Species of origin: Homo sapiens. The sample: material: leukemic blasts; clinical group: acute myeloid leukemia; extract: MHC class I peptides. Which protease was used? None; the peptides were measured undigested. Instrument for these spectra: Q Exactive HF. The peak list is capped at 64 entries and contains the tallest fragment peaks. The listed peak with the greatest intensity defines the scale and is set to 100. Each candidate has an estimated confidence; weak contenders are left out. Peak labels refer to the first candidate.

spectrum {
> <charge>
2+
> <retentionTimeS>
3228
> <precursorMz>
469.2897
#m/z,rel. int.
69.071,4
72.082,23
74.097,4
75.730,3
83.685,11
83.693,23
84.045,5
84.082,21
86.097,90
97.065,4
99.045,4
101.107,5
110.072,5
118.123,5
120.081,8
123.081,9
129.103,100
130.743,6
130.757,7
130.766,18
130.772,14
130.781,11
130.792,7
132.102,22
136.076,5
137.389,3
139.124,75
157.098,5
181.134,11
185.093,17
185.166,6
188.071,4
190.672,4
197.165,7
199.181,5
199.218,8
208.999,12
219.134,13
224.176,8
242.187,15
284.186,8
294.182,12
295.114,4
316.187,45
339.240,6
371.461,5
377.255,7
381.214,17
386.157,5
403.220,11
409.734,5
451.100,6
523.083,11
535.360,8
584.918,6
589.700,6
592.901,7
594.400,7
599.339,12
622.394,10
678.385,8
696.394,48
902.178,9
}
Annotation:
132.102: y1
219.134: y2
316.187: y3
403.220: y4
599.339: y6
696.394: y7
242.187: b2
339.240: b3
535.360: b5
622.394: b6
678.385: y7-H2O
224.176: b2-H2O
101.107: a1
594.400: a6
294.182: internal PPV
381.214: internal PPVS
72.082: immonium V
84.082: immonium K-NH3
86.097: immonium L/I
Leading candidate: KIPPVSPSI (99%)
Elemental formula: C44H76N10O12
Matched intensity: 44%
Bond coverage: 6 of 8
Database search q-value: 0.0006
Protein match: Arrestin domain-containing protein 3 (ARRDC3, Q96B67)
Location: 269-277
Protein's organism: Homo sapiens
Observed mass: 936.565 Da
Residues the ladder does not order: K1-I2, P4-V5